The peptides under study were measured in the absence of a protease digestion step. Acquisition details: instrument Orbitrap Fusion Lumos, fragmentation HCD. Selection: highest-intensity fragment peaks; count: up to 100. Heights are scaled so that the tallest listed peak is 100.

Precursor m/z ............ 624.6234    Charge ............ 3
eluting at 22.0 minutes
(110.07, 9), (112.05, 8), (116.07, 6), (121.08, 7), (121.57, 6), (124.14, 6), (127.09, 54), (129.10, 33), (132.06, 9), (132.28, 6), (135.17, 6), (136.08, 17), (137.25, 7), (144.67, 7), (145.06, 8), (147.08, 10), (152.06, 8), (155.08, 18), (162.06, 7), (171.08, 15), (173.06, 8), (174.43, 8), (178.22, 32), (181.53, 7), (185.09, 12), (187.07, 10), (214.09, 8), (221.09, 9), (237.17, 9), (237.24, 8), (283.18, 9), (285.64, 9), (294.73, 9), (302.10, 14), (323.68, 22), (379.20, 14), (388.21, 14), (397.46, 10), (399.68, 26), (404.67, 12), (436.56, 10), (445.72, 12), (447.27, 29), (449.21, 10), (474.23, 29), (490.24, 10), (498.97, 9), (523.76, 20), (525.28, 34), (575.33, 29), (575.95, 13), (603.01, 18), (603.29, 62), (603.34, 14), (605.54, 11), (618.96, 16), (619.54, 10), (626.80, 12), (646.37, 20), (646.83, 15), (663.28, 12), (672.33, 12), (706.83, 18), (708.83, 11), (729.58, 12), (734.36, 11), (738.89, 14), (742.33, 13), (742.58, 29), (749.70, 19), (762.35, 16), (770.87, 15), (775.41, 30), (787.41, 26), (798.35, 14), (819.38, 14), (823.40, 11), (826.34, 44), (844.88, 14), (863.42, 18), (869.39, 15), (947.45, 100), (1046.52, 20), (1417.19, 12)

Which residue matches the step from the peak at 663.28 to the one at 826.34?
Gap: 163.06 | Match: tyrosine (Y) | Residue mass: 163.06

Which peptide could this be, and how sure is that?
  M[Oxidation]GQKDSYVGDEAQSKRG 0.99

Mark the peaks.
136.08 is imm. Y, 302.10 is int GDE, 323.68 is y6++, 379.20 is y7-H2O++, 388.21 is y7++, 404.67 is b7-H2O++, 445.72 is y8++, 447.27 is y4, 474.23 is y9++, 523.76 is y10++, 575.33 is y5, 603.29 is prec-CH4SO+++, 618.96 is prec-NH3+++, 646.37 is y6, 663.28 is b6, 775.41 is y7, 798.35 is a7, 826.34 is b7, 947.45 is y9, 1046.52 is y10

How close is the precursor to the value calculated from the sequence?
Calculated m/z: 624.6233; error: +0.2 ppm.

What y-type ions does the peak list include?
y4, y5, y6, y7, y8, y9 and y10.

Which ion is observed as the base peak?
The peak at m/z 947.45 is assigned to y9, which represents the last 9 residues (GDEAQSKRG), charge 1+.